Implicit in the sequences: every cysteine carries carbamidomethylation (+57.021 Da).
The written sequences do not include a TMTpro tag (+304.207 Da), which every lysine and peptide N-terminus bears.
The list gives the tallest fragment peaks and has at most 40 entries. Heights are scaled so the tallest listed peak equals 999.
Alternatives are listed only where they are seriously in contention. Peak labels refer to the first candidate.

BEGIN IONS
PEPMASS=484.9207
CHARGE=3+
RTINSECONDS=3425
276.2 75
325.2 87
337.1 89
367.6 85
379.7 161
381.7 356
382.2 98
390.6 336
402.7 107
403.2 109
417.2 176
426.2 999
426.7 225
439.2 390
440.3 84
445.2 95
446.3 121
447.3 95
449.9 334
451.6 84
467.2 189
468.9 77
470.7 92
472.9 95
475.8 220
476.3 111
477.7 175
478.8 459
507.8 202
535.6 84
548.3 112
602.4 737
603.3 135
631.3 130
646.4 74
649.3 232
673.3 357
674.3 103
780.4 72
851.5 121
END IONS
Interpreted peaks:
y2: 276.2
y3: 439.2
y4: 602.4
y5: 673.3
y5++: 337.1
y6++: 402.7
b3: 548.3
b4: 649.3
b5: 780.4
b5++: 390.6
b6: 851.5
b6++: 426.2
b7++: 507.8
b5-H2O++: 381.7
b6-H2O++: 417.2
precursor-H2O+++: 478.8
y3 M+1: 440.3
y4 M+1: 603.3
y5 M+1: 674.3
What it could be:
  TAATMAYYTR, 0.99
Molecular formula: C58[13C]7H102N14[15N]2O19S
Monoisotopic mass: 1451.7403 Da
Intensity explained: 65%
Protein: phospholipase C (KY5_5660, A0A291QGJ5)
Species: Streptomyces formicae
Stretches of unproven order: T1-A3, T9-R10

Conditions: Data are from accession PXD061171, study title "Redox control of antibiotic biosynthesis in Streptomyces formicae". The sample derives from Streptomyces formicae. Sample conditions: material: whole-cell biomass; medium: SFM agar; time: 5 days growth. Protease: trypsin. Fragment spectra were generated by CID and measured on Orbitrap Eclipse. Fragments were measured at unit resolution, so match them within 0.5 m/z.